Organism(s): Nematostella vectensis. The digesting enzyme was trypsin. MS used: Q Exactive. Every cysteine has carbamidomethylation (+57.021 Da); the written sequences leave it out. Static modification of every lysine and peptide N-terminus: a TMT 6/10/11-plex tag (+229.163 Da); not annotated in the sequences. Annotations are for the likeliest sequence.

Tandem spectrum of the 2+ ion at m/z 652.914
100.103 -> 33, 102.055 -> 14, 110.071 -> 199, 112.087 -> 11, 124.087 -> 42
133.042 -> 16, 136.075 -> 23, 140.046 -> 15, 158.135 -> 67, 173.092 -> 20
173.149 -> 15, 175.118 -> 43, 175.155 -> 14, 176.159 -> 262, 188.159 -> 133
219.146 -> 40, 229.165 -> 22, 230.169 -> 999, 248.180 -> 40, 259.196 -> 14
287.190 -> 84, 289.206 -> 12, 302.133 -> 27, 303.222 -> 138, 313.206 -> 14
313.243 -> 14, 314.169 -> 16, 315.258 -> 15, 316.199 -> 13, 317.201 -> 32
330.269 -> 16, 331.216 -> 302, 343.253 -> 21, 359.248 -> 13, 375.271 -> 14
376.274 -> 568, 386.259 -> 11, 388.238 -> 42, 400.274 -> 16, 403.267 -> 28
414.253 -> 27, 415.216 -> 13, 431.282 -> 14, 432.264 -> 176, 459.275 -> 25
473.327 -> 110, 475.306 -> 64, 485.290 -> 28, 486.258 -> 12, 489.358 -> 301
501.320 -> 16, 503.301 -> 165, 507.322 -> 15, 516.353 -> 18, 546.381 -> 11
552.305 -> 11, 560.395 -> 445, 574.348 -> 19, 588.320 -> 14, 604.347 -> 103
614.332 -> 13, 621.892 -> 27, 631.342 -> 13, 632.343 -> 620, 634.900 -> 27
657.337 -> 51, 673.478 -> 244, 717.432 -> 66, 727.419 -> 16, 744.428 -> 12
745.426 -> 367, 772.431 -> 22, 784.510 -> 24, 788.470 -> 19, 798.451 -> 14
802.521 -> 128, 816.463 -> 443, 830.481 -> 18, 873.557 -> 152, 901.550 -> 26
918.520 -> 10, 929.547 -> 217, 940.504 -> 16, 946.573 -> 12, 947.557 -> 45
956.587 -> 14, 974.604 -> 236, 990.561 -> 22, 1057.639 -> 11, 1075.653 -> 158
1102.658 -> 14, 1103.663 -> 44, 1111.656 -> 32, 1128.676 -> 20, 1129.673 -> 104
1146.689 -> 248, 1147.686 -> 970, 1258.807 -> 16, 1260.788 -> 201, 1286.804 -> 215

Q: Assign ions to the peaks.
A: E immonium (102.055), int(TA) (173.092), intact tag (230.169), int(TAE) (302.133), a1 (303.222), int(AEI) (314.169), b1 (331.216), y1-NH3 (359.248), y1 (376.274), b2-H2O (414.253), int(TAEI) (415.216), b2 (432.264), a3 (475.306), b3-H2O (485.290), y2 (489.358), b3 (503.301), y3 (560.395), a4 (604.347), b4-H2O (614.332), b4 (632.343), y4 (673.478), a5 (717.432), b5-H2O (727.419), b5 (745.426), y5-H2O (784.510), a6 (788.470), b6-H2O (798.451), y5 (802.521), b6 (816.463), y6 (873.557), a7 (901.550), b7 (929.547), y7-H2O (956.587), y7 (974.604)

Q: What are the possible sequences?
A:
  TTAEIALK [high, 99%]

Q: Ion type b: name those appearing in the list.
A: b1, b2, b3, b4, b5, b6 and b7.

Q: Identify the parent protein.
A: Uncharacterized protein (NEMVEDRAFT_v1g233881, A7RFJ9), residues 127 to 134.

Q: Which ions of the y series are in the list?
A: y1, y2, y3, y4, y5, y6 and y7.

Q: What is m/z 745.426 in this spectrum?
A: The peak at m/z 745.426 is the ion b5, which here means the first 5 residues (TTAEI), charge 1+.